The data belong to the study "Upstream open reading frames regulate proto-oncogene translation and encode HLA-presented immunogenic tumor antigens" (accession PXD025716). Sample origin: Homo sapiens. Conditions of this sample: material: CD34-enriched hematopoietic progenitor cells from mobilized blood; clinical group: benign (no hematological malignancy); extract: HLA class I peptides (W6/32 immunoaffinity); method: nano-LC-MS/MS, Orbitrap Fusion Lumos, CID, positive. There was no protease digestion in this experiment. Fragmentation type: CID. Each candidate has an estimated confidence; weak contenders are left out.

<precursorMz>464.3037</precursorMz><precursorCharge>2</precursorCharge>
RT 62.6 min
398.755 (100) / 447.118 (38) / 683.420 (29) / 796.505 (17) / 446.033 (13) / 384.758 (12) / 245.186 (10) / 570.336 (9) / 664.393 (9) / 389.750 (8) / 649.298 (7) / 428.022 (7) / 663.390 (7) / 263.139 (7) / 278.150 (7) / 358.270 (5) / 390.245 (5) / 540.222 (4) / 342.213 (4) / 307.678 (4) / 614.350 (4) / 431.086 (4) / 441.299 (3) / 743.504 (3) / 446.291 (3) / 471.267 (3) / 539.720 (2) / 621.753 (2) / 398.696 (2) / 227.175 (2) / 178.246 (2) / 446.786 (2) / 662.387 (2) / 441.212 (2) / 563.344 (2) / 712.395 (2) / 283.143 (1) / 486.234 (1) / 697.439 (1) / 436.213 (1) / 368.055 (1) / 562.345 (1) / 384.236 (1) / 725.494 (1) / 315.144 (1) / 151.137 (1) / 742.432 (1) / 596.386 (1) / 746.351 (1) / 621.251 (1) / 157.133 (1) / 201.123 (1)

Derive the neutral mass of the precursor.
926.593 Da, which is the difference m/z − 1.00728 multiplied by 2.

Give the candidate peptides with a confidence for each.
NRSIVLLL
Chance of being right: 95%

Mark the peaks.
201.12 internal SI, 227.18 y2-H2O, 245.19 y2, 342.21 b6++, 358.27 y3, 389.75 b7-H2O++, 390.25 b7-NH3++, 398.76 b7++, 471.27 b4, 570.34 b5, 683.42 b6, 796.51 b7

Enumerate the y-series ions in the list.
y2 and y3.

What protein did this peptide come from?
Calcineurin-binding protein cabin-1 (CABIN1, Q9Y6J0), residues 1603 to 1610.

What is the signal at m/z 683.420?
Peak at m/z 683.420, assigned b6: the first 6 residues (NRSIVL), charge 1+.